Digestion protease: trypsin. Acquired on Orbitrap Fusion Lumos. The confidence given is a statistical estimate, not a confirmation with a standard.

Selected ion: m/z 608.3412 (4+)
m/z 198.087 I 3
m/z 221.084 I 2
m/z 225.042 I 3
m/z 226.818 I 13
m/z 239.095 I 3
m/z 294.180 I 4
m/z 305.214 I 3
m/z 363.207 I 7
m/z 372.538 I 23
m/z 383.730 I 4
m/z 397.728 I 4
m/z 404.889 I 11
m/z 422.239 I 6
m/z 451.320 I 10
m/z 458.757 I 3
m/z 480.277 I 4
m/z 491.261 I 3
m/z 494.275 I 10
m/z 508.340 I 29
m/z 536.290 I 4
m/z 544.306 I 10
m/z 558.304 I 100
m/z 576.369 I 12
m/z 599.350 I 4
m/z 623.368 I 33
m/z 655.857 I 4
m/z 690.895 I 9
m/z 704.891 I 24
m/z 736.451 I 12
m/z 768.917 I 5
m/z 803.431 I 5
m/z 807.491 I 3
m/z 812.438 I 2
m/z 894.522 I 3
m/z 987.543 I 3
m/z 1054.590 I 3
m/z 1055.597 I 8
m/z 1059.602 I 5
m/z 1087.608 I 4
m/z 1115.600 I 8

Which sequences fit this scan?
(+304.21)-RFNHGAQPPVQSALDGK(+304.21), 0.99

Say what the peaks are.
294.180: internal PPV | 305.214: whole tag | 372.538: b7^3 | 404.889: b8^3 | 422.239: internal QPPV | 451.320: y1 | 458.757: b5^2 | 494.275: b6^2 | 508.340: y2 | 558.304: b7^2 | 623.368: y3 | 704.891: b10^2 | 736.451: y4 | 768.917: b11^2 | 803.431: b12-18^2 | 807.491: y5 | 812.438: b12^2 | 894.522: y6 | 987.543: b6 | 1087.608: a7 | 1115.600: b7

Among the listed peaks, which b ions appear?
b5, b6, b7, b8, b10, b11 and b12.